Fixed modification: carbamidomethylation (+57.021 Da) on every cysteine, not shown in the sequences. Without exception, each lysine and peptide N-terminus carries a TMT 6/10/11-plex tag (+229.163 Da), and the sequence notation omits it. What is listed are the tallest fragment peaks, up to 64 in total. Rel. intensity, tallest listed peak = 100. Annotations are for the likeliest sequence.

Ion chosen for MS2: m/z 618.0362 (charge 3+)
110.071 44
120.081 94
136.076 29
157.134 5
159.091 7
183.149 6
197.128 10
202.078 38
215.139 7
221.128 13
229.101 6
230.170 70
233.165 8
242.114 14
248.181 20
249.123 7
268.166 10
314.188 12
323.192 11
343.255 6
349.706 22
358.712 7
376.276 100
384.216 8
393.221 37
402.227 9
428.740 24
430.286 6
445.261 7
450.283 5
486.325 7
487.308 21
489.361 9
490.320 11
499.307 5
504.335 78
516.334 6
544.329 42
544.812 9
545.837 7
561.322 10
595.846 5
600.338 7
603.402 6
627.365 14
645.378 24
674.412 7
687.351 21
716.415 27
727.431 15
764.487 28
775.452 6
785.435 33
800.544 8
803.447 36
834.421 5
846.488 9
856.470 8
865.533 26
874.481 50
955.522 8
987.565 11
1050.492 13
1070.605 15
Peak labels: y1 +K (376.276), y2 +Q (504.335), y4 +FL (764.487), y5 +T (865.533), b3 +GTG (445.261), b4 +V (544.329), b5 +T (645.378), b6 +A (716.415), b7 +S (803.447), b8 +A (874.481), b9 +L (987.565), y2-H2O (486.325), y2-NH3 (487.308), b5-H2O (627.365), b7-H2O (785.435), b8-H2O (856.470), b10-H2O (1070.605), a4 (516.334), a7 (775.452), a8 (846.488), int. LT-H2O (197.128), int. LT (215.139), int. TF-CO (221.128), int. TF (249.123), immonium F (120.081), tag ion (230.170)
Call: GTGVTASALTFLQK, 99%
Modified residues: only the fixed ones; Calculated monoisotopic mass: 1851.0871 Da; Error: -0.2 ppm; Intensity explained: 61%; Backbone bonds with an ion: 10 of 13; From protein: Diaminopimelate epimerase (dapF, A0A411DM98); Residues: 196-209; Measured neutral mass: 1851.087 Da; Peptide ends: one end was not made by the enzyme

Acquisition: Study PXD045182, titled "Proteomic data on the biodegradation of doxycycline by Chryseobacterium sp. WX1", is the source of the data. The sample originates from Chryseobacterium sp. P567. Conditions of this sample: strain: WX1; material: cells; time: 24 h; medium: doxycycline degradation medium. The protease used was trypsin. Note that the data were acquired on Orbitrap Exploris 480 with HCD fragmentation.